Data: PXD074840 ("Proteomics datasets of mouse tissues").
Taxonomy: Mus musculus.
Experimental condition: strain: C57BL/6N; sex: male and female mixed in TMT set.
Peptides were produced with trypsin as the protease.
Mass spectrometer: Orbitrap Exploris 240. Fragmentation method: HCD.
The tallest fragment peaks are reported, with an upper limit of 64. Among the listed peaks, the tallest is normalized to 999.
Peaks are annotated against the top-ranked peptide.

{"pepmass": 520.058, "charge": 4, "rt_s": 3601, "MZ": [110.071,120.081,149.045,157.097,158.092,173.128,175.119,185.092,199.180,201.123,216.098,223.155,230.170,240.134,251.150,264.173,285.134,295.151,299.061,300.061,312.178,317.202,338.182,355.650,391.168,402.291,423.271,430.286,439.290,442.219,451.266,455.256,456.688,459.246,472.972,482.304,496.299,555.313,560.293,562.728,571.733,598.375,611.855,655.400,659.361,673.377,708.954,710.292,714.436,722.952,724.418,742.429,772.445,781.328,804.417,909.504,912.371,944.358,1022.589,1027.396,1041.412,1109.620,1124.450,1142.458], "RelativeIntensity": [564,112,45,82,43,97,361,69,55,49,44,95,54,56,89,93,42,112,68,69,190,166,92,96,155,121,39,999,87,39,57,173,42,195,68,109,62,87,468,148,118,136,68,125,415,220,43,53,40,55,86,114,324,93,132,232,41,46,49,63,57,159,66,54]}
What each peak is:
175.119	y1+
312.178	y2+
496.299	y4+
659.361	y5+
772.445	y6+
909.504	y7+
455.256	y7++
1022.589	y8+
1109.620	y9+
555.313	y9++
611.855	y10++
317.202	b1+
430.286	b2+
598.375	b4+
655.400	b5+
742.429	b6+
158.092	y1-NH3+
295.151	y2-NH3+
724.418	b6-H2O+
402.291	a2+
714.436	a6+
173.128	int(SL-CO)
201.123	int(SL)
216.098	int(AGS)
223.155	int(LH-CO)
251.150	int(LH)
338.182	int(SLH)
451.266	int(ISLH)
110.071	immonium H
230.170	tag ion
Rank 1: [TMT6plex]-SLPAGSLISLHIYALHR
Est. probability: 0.99
Mods: a TMT 6/10/11-plex tag on the N-terminus | Share of listed intensity explained: 62% | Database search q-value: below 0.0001 | Taxon: Mus musculus | Observed mass: 2076.203 Da